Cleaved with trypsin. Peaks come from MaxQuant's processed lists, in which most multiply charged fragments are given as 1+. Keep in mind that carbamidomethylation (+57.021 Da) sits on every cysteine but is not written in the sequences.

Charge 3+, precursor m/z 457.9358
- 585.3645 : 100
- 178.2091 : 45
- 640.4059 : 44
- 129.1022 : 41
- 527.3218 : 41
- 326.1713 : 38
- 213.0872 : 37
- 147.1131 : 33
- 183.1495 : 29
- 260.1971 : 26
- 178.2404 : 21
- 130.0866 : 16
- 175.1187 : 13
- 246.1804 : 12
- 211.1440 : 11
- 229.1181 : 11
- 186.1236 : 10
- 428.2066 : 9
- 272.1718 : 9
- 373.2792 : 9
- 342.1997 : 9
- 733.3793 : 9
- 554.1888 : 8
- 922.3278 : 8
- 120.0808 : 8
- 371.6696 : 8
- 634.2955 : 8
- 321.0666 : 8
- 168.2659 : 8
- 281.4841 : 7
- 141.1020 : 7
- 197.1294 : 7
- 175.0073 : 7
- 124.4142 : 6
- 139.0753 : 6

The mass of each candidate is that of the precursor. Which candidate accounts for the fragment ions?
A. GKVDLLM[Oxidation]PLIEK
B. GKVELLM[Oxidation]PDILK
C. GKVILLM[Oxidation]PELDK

GKVELLM[Oxidation]PDILK, listed as B.

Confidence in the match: 0.99
Interpreted peaks:
mz,ion
147.1131,y1
260.1971,y2
373.2792,y3
585.3645,y5
186.1236,b2
527.3218,b5
640.4059,b6
129.1022,y1-H2O
130.0866,y1-NH3
213.0872,internal PD
229.1181,internal VE
326.1713,internal PDI